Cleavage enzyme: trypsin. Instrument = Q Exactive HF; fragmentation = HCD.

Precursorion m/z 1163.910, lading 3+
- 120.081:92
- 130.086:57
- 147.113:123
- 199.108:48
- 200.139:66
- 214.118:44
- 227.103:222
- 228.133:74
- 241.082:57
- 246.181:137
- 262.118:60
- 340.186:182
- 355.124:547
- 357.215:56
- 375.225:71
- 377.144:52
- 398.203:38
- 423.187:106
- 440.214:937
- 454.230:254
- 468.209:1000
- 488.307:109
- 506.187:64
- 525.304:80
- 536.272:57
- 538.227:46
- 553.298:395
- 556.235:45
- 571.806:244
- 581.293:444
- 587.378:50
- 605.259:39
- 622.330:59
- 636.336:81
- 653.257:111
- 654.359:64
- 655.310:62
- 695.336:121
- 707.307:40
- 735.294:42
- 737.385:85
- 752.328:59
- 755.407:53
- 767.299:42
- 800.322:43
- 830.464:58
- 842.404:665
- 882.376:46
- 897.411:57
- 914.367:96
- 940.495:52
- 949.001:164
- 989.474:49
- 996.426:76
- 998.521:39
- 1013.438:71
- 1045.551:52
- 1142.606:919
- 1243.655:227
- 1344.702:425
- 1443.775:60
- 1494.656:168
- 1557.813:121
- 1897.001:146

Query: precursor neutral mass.
From (m/z − 1.00728) × 3 we get 3488.708 Da.

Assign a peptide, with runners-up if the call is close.
[-17.0265]-QENIINFFEDNFVPEINVTTPSQNEVLEVK
Probability correct: 0.99

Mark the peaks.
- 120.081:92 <Imm-F>
- 130.086:57 <y1-NH3>
- 147.113:123 <y1>
- 199.108:48 <internal-TP>
- 200.139:66 <internal-NI-CO>
- 214.118:44 <internal-NV>
- 227.103:222 <internal-PE>
- 228.133:74 <internal-NI>
- 241.082:57 <b2>
- 246.181:137 <y2>
- 262.118:60 <internal-NF>
- 340.186:182 <internal-PEI>
- 355.124:547 <b3>
- 357.215:56 <y3-H2O>
- 375.225:71 <y3>
- 377.144:52 <internal-DNF>
- 398.203:38 <none>
- 423.187:106 <none>
- 440.214:937 <a4>
- 454.230:254 <internal-PEIN>
- 468.209:1000 <b4>
- 488.307:109 <y4>
- 506.187:64 <internal-FEDN>
- 525.304:80 <none>
- 536.272:57 <none>
- 538.227:46 <internal-NFFE>
- 553.298:395 <a5>
- 556.235:45 <internal-PSQNE>
- 571.806:244 <y10^2+>
- 581.293:444 <b5>
- 587.378:50 <y5>
- 605.259:39 <none>
- 622.330:59 <y11^2+>
- 636.336:81 <none>
- 653.257:111 <none>
- 654.359:64 <none>
- 655.310:62 <none>
- 695.336:121 <b6>
- 707.307:40 <none>
- 735.294:42 <none>
- 737.385:85 <none>
- 752.328:59 <none>
- 755.407:53 <none>
- 767.299:42 <none>
- 800.322:43 <none>
- 830.464:58 <y7>
- 842.404:665 <b7>
- 882.376:46 <none>
- 897.411:57 <none>
- 914.367:96 <none>
- 940.495:52 <none>
- 949.001:164 <y17^2+>
- 989.474:49 <b8>
- 996.426:76 <none>
- 998.521:39 <none>
- 1013.438:71 <none>
- 1045.551:52 <y9>
- 1142.606:919 <y10>
- 1243.655:227 <y11>
- 1344.702:425 <y12>
- 1443.775:60 <y13>
- 1494.656:168 <b12>
- 1557.813:121 <y14>
- 1897.001:146 <y17>